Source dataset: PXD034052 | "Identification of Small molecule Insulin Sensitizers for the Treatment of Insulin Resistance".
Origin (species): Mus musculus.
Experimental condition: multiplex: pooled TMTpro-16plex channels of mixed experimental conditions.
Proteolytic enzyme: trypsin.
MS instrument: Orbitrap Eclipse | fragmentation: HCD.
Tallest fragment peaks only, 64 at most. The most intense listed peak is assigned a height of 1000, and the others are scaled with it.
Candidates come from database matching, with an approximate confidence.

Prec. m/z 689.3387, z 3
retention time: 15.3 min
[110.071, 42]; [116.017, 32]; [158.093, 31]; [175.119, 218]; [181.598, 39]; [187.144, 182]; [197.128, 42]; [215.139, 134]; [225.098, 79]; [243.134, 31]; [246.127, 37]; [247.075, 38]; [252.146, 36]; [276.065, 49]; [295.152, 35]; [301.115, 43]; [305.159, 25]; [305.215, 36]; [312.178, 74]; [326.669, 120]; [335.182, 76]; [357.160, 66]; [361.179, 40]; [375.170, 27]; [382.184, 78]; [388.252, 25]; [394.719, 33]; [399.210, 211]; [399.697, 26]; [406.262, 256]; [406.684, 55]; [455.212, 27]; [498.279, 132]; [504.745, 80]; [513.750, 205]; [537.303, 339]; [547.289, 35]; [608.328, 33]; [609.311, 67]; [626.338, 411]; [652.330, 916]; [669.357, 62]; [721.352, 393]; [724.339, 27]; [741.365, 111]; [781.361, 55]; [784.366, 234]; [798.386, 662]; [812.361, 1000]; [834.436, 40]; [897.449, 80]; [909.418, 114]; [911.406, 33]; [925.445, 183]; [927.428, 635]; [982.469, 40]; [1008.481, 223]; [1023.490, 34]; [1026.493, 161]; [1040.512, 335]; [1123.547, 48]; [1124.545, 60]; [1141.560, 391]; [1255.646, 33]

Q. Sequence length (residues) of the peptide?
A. 15 residues.

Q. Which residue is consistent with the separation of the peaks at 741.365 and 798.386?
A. With a residue mass of 57.021, glycine (G) matches the gap of 57.021.

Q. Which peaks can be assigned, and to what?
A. 110.071 Imm-H, 158.093 y1-17, 175.119 y1, 187.144 IT-28 internal, 197.128 IT-18 internal, 215.139 IT internal, 225.098 SH internal, 243.134 LE internal, 247.075 MD internal, 276.065 DC[+57.0215] internal, 295.152 y2-17, 301.115 GDQ internal, 305.159 y5-17^2, 305.215 whole tag, 312.178 y2, 357.160 C[+57.0215]IT-18 internal, 375.170 C[+57.0215]IT internal, 382.184 y3-17, 399.210 y3, 399.697 y7^2, 406.262 b1, 455.212 y8-18^2, 498.279 y4, 537.303 b2, 608.328 y5-18, 609.311 y5-17, 626.338 y5, 652.330 b3, 724.339 y6-17, 741.365 y6, 781.361 y7-17, 784.366 a4, 798.386 y7, 812.361 b4, 897.449 a5, 909.418 y8-18, 925.445 b5, 927.428 y8, 1008.481 b6-18, 1023.490 y9-17, 1026.493 b6, 1040.512 y9, 1123.547 y10-18, 1124.545 y10-18+i, 1141.560 y10

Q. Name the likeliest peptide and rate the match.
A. [+304.2071]-TMDC[+57.0215]ITLEGDQVSHR
Confidence: 0.99
Close rivals: none close

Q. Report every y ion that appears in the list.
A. y1, y2, y3, y4, y5, y6, y7, y8, y9 and y10.

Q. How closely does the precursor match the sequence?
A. Theoretical m/z = 689.3370, thus error = +2.4 ppm.